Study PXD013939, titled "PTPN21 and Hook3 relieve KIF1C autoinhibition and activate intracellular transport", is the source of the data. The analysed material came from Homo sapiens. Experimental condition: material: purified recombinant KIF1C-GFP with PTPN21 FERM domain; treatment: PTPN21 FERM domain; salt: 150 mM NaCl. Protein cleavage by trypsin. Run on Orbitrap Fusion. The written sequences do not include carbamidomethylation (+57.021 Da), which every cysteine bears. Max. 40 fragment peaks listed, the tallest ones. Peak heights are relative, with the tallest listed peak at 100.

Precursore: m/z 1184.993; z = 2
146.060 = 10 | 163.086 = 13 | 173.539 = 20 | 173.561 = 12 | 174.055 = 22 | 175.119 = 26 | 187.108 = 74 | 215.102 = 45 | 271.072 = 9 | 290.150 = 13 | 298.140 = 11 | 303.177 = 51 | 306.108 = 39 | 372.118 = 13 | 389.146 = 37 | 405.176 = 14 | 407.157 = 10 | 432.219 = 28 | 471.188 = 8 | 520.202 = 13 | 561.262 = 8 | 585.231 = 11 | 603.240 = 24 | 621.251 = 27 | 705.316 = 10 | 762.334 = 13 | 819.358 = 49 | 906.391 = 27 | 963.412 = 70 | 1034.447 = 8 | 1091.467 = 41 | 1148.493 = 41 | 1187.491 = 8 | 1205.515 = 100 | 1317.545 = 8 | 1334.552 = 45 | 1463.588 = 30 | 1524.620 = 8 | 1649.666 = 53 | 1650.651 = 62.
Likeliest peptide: DVW[Trp->Kynurenin]DTVGEEEGGGAGSGGGSEEGAR [good]
Modifications: oxidation to kynurenine on W3
Elemental formula: C93H141N29O44
Intensity explained: 81%
Bonds covered: 20 of 24
Species: Homo sapiens
Neutral mass: 2367.971 Da
Residues whose order the peaks leave open: D1-V2, G7-E8, G19-S20, G23-A24
Assignments: 175.119 is y1, 303.177 is y3, 432.219 is y4, 561.262 is y5, 705.316 is y7, 762.334 is y8, 819.358 is y9, 963.412 is y11, 1034.447 is y12, 1091.467 is y13, 1148.493 is y14, 1205.515 is y15, 1334.552 is y16, 1649.666 is y19, 215.102 is b2, 405.176 is b3, 520.202 is b4, 621.251 is b5, 906.391 is b8, 1463.588 is b15, 603.240 is b5-H2O, 187.108 is a2, 290.150 is VW[Trp->Kynurenin] internal, 306.108 is W[Trp->Kynurenin]D internal, 389.146 is W[Trp->Kynurenin]DT-H2O internal, 407.157 is W[Trp->Kynurenin]DT internal